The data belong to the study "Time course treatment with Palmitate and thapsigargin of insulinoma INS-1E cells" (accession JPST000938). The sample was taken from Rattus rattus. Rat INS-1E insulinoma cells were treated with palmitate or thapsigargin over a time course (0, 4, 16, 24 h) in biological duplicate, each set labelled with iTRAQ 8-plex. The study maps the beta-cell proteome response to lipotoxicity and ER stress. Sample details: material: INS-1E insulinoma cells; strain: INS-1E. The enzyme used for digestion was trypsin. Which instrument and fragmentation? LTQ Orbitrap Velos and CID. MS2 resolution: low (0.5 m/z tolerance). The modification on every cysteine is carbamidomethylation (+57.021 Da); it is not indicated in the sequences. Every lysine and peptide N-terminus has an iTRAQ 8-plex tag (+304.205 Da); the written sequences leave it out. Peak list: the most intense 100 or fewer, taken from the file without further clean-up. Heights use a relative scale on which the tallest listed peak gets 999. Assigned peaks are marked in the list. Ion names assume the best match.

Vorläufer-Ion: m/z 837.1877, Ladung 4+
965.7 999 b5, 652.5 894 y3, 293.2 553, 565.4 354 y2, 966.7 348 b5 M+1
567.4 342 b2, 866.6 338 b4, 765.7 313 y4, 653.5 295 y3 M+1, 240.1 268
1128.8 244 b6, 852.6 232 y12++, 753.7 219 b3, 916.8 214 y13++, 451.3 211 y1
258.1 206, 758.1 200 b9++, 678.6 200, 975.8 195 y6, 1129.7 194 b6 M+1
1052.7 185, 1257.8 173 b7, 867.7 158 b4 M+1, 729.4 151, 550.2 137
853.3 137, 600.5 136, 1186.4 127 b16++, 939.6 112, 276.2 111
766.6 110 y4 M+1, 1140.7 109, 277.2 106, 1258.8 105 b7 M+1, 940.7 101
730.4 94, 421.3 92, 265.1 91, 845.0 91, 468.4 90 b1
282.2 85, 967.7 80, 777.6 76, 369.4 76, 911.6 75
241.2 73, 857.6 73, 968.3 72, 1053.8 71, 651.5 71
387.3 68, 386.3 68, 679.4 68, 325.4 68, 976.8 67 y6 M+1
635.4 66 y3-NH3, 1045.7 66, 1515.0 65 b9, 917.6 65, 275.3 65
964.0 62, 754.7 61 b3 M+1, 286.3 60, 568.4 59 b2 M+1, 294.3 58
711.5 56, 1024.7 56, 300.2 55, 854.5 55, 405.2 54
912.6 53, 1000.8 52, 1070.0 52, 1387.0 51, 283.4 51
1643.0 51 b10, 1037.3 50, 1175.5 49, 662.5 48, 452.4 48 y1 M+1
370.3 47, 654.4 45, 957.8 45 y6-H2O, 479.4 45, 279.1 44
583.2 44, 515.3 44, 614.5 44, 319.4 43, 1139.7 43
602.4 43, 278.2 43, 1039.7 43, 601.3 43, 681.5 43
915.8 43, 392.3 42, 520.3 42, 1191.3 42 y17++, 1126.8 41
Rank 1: YVWLVYEQEQPLNCDEPILSNK [very high, 99%]
Formula: C138[13C]14H233N35[15N]2O45S | Explained intensity: 54% | Cleavages seen: 14 of 21 | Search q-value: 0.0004 | Neutral mass: 3344.722 Da | Stretches of unproven order: Q8-E9, P11-E16, P17-I18